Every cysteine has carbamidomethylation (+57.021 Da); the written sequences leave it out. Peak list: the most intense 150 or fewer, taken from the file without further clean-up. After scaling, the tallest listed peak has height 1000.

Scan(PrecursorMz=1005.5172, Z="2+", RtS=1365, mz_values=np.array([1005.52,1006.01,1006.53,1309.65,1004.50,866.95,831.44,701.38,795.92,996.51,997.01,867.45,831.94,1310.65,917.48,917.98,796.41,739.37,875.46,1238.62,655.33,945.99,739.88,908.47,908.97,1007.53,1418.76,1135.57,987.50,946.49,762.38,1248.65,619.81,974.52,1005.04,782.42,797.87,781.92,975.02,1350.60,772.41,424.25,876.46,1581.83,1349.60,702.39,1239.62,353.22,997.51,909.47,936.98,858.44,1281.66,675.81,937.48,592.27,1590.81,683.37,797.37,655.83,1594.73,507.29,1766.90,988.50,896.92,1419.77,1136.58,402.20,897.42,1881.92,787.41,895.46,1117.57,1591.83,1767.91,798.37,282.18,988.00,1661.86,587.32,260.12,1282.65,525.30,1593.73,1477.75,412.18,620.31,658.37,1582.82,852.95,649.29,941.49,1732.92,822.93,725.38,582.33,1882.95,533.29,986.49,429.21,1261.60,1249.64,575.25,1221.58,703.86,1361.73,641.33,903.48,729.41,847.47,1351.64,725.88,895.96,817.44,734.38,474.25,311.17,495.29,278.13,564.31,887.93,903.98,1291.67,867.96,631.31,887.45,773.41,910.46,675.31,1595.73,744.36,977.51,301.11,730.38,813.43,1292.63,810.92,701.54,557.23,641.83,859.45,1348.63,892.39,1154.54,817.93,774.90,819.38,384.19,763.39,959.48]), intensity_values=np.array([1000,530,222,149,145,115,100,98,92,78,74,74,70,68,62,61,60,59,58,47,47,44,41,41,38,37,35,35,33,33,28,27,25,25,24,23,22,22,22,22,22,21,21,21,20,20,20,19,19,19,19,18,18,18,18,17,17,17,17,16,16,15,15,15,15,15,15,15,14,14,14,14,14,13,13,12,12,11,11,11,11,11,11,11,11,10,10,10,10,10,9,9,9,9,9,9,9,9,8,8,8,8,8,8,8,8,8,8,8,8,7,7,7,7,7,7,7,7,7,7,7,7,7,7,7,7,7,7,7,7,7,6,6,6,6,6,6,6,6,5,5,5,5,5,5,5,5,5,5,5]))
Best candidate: KDGQYGLIEPHAPAIAATGT, firm
Formula: C89H140N24O29
Error: -1.0 ppm
Intensity explained: 68%
Backbone bonds with an ion: 16 of 19
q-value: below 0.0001
Measured neutral mass: 2009.020 Da
Order not fixed by the main ion series: G3-Q4, E9-H11
Annotation: y(3)-H2O+ (260.12) | y(3)+ (278.13) | internal-PAI (282.18) | internal-DGQ (301.11) | internal-APAI (353.22) | y(5)-H2O+ (402.20) | b(4)-NH3+ (412.18) | internal-PAIAA (424.25) | b(4)+ (429.21) | internal-PHAPA (474.25) | internal-PAIAAT (525.30) | y(6)+ (533.29) | b(5)-NH3+ (575.25) | internal-PHAPAI (587.32) | b(5)+ (592.27) | b(11)++ (619.81) | b(11)++ iso1 (620.31) | b(6)+ (649.29) | b(12)++ (655.33) | b(12)++ iso1 (655.83) | y(8)-H2O+ (683.37) | y(8)+ (701.38) | y(8)+ iso1 (702.39) | b(13)++ (703.86) | b(14)-H2O++ (730.38) | a(7)+ (734.38) | b(14)++ (739.37) | b(14)++ iso1 (739.88) | b(7)-H2O+ (744.36) | b(7)+ (762.38) | b(7)+ iso1 (763.39) | y(9)+ (772.41) | y(9)+ iso1 (773.41) | y(16)-H2O++ (782.42) | b(15)-NH3++ (787.41) | b(15)++ (795.92) | b(15)++ iso1 (796.41) | b(16)-NH3++ (822.93) | b(16)++ (831.44) | b(16)++ iso1 (831.94) | a(8)+ (847.47) | b(8)-NH3+ (858.44) | b(8)-NH3+ iso1 (859.45) | b(17)++ (866.95) | b(17)++ iso1 (867.45) | b(17)++ iso2 (867.96) | b(8)+ (875.46) | b(8)+ iso1 (876.46) | b(18)-H2O++ (908.47) | b(18)-H2O++ iso1 (908.97) | b(18)-H2O++ iso2 (909.47) | b(18)++ (917.48) | b(18)++ iso1 (917.98) | b(19)-H2O++ (936.98) | b(19)-H2O++ iso1 (937.48) | b(19)++ (945.99) | b(19)++ iso1 (946.49) | b(9)-H2O+ (986.49) | p-H2O++ (996.51) | p-H2O++ iso1 (997.01) | p-H2O++ iso2 (997.51) | p++ (1005.52) | y(12)-H2O+ (1117.57) | y(12)+ (1135.57) | y(12)+ iso1 (1136.58) | b(11)-NH3+ (1221.58) | b(11)+ (1238.62) | b(11)+ iso1 (1239.62) | y(13)+ (1248.65) | y(13)+ iso1 (1249.64) | a(12)+ (1281.66) | b(12)-NH3+ (1292.63) | b(12)+ (1309.65) | b(12)+ iso1 (1310.65) | y(14)+ (1361.73) | y(15)+ (1418.76) | y(15)+ iso1 (1419.77) | b(14)+ (1477.75) | y(16)+ (1581.83) | y(16)+ iso1 (1582.82) | b(15)+ (1590.81) | b(16)+ (1661.86) | b(17)+ (1732.92) | y(18)+ (1766.90) | y(18)+ iso1 (1767.91) | y(19)+ (1881.92)

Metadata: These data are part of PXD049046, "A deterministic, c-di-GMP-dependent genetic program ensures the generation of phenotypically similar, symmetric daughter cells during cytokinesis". The sample under study is from Myxococcus xanthus. The sample: material: cells; treatment: biotin 100 µM and cephalexin 35 µg/ml; time: 4 h; medium: 1% CTT liquid medium; extract: streptavidin enrichment of biotinylated proteins, on-bead tryptic digest. Protease: trypsin. Note that the data were acquired on Orbitrap Exploris 480 with HCD fragmentation.